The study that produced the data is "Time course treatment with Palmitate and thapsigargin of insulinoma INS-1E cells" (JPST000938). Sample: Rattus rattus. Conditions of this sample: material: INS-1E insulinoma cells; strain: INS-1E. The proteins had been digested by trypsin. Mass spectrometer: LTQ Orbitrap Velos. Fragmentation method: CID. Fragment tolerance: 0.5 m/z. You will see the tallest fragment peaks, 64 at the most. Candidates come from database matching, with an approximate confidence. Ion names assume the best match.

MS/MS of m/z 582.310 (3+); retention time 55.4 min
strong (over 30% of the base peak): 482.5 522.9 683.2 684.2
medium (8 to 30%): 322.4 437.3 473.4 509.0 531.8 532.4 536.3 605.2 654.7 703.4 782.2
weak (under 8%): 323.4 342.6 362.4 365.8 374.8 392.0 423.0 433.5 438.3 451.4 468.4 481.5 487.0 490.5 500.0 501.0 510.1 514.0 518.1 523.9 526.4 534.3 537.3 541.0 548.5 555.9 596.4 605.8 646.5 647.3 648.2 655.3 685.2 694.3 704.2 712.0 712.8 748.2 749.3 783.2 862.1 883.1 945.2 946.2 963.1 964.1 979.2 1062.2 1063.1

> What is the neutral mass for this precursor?
With 1.00728 as the proton mass, (m/z − 1.00728) × 3 = 1743.908 Da.

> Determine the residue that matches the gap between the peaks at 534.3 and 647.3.
The separation is 113.0, consistent with leucine or isoleucine (L/I) at residue mass 113.1.

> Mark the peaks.
322.4 [y2], 437.3 [y3], 536.3 [y4], 683.2 [y5], 782.2 [y6], 534.3 [b3], 647.3 [b4], 748.2 [b5], 482.5 [b7^2+], 531.8 [b8^2+], 605.2 [b9^2+], 473.4 [b7-H2O^2+], 522.9 [b8-H2O^2+], 703.4 [b11-H2O^2+], 654.7 [b10^2+ or y11-H2O^2+], 438.3 [y3 isotope], 537.3 [y4 isotope], 648.2 [b4 isotope], 684.2 [y5 isotope], 749.3 [b5 isotope], 783.2 [y6 isotope]

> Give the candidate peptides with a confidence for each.
(+304.21)-GGDLTNTVFVDFR
Match probability: 0.99

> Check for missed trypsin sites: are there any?
None present.

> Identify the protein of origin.
Sodium/calcium exchanger 1 (Slc8a1, Q01728, Rattus norvegicus), residues 430 to 442.

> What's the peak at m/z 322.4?
m/z 322.4 is assigned as y2, that is, the last 2 residues (FR), charge 1+.

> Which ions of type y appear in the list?
y2, y3, y4, y5 and y6.